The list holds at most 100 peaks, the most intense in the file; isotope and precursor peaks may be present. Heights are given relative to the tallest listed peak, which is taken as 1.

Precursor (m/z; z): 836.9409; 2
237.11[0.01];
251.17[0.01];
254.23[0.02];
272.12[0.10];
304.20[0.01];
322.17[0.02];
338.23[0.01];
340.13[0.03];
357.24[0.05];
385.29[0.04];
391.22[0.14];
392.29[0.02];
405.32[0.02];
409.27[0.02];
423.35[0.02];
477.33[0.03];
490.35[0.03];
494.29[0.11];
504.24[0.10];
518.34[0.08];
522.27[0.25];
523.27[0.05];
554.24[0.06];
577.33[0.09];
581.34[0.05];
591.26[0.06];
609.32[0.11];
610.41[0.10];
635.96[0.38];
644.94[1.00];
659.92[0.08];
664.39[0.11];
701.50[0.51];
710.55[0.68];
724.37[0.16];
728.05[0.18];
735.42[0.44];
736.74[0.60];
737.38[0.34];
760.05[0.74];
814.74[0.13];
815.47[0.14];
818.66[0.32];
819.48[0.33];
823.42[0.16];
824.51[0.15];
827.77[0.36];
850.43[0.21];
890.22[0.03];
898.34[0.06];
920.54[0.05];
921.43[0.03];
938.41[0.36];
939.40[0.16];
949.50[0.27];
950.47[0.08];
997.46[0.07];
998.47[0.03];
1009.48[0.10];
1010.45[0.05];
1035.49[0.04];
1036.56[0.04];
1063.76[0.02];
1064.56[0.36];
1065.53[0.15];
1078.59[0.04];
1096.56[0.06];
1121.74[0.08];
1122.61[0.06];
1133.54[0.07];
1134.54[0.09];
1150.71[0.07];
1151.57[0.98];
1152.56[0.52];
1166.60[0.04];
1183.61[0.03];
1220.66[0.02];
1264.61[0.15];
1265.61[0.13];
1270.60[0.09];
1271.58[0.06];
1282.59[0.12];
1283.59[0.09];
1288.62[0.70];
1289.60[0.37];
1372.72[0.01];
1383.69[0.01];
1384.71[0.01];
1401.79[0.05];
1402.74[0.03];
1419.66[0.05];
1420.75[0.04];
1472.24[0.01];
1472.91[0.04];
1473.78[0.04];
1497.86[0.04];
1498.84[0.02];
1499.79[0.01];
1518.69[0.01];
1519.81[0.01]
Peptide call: TVAIHSDVDASSVHVK[Label:13C(6)15N(2)] - 99%
Molecular formula: C65[13C]6H117N19[15N]2O25 | Backbone bonds with an ion: 14 of 15 | Source protein: Propionyl-CoA carboxylase alpha chain, mitochondrial (PCCA, P05165) | Taxon: Homo sapiens | Measured neutral mass: 1671.867 Da | Residues whose order the peaks leave open: T1-V2
Annotated peaks:
| m/z | ion |
|---|---|
| 272.12 | b3 |
| 357.24 | a4 |
| 385.29 | b4 |
| 391.22 | y3 |
| 392.29 | y3 isotope |
| 490.35 | y4 |
| 494.29 | a5 |
| 504.24 | b5-H2O |
| 522.27 | b5 |
| 523.27 | b5 isotope |
| 577.33 | y5 |
| 581.34 | a6 |
| 591.26 | b6-H2O |
| 609.32 | b6 |
| 635.96 | y12-H2O 2+ |
| 644.94 | y12 2+ |
| 664.39 | y6 |
| 701.50 | y13 2+ |
| 710.55 | b14 2+ |
| 724.37 | b7 |
| 728.05 | y14-H2O 2+ |
| 735.42 | y7 |
| 736.74 | y14 2+ |
| 760.05 | b15 2+ |
| 823.42 | b8 |
| 827.77 | precursor-H2O 2+ |
| 850.43 | y8 |
| 920.54 | b9-H2O |
| 938.41 | b9 |
| 939.40 | b9 isotope |
| 949.50 | y9 |
| 950.47 | y9 isotope |
| 1009.48 | b10 |
| 1010.45 | b10 isotope |
| 1064.56 | y10 |
| 1065.53 | y10 isotope |
| 1078.59 | b11-H2O |
| 1096.56 | b11 |
| 1133.54 | y11-H2O |
| 1134.54 | y11-NH3 |
| 1151.57 | y11 |
| 1152.56 | y11 isotope |
| 1183.61 | b12 |
| 1264.61 | b13-H2O |
| 1265.61 | b13-H2O isotope |
| 1270.60 | y12-H2O |
| 1282.59 | b13 |
| 1283.59 | b13 isotope |
| 1288.62 | y12 |
| 1289.60 | y12 isotope |
| 1383.69 | y13-H2O |
| 1419.66 | b14 |
| 1420.75 | b14 isotope |
| 1518.69 | b15 |
| 1519.81 | b15 isotope |

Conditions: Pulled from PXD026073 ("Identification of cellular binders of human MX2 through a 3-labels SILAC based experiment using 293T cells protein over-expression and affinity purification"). Sampled organism(s): Homo sapiens. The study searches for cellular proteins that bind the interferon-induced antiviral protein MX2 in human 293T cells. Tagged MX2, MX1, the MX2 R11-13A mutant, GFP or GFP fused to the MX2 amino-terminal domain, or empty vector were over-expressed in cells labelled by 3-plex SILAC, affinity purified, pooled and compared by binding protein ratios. Sample conditions: strain: 293T; material: cell lysate; extract: streptavidin affinity purification. Digestion enzyme: trypsin. What were the spectra measured on? LTQ Orbitrap Velos. Fragment masses are of low resolution, good to about 0.5 m/z.